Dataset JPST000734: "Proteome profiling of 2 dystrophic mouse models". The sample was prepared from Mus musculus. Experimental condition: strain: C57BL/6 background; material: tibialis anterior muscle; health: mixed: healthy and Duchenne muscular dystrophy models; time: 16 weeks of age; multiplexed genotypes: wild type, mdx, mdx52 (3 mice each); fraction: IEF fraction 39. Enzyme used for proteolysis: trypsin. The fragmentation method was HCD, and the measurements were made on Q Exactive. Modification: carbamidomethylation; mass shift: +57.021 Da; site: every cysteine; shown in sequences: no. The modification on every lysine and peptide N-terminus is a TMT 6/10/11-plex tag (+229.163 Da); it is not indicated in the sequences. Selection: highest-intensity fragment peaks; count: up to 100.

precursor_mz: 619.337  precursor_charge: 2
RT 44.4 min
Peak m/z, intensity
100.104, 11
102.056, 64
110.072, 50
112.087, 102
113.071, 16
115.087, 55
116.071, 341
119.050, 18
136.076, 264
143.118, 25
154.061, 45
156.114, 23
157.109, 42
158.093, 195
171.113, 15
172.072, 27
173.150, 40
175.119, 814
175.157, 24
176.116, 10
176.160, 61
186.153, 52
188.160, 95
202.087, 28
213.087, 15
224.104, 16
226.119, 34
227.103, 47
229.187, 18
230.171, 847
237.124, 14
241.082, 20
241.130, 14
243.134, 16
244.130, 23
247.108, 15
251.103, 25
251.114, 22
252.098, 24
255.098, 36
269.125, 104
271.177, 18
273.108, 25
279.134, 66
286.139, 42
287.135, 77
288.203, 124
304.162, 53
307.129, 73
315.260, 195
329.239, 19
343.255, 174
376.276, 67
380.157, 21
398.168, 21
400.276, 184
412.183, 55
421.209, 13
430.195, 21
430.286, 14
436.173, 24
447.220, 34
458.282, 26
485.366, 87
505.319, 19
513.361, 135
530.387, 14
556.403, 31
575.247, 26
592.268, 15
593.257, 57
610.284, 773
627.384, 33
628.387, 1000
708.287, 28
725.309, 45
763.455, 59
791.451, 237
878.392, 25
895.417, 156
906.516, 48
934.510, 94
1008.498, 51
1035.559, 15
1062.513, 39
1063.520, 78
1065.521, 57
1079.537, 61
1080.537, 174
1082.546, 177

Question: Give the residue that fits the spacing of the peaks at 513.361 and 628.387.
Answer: A residue mass of 115.027, that of aspartate (D), matches the observed gap of 115.026.

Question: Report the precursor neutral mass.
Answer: The value is 1236.659 Da, the product of (m/z − 1.00728) and 2.

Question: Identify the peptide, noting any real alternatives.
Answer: LGLDYE[+14.0157]ER [fairly confident]

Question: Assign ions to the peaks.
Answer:
m/z 102.056: imm E
m/z 112.087: imm R-NH3
m/z 136.076: imm Y
m/z 143.118: int(GL-CO)
m/z 157.109: y1-H2O
m/z 158.093: y1-NH3
m/z 171.113: int(GL)
m/z 175.119: y1
m/z 230.171: whole tag
m/z 255.098: int(E[+14.0157]E-H2O)
m/z 273.108: int(E[+14.0157]E)
m/z 279.134: int(YE[+14.0157]-CO)
m/z 286.139: int(GLD)
m/z 287.135: y2-NH3
m/z 304.162: y2
m/z 307.129: int(YE[+14.0157])
m/z 315.260: a1
m/z 343.255: b1
m/z 400.276: b2
m/z 430.195: y3-NH3
m/z 436.173: int(YE[+14.0157]E)
m/z 447.220: y3
m/z 485.366: a3
m/z 513.361: b3
m/z 592.268: y4-H2O
m/z 593.257: y4-NH3
m/z 610.284: y4
m/z 628.387: b4
m/z 708.287: y5-NH3
m/z 725.309: y5
m/z 763.455: a5
m/z 791.451: b5
m/z 878.392: y7-NH3
m/z 895.417: y7
m/z 906.516: a6
m/z 934.510: b6

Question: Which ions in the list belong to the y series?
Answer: y1, y2, y3, y4, y5 and y7.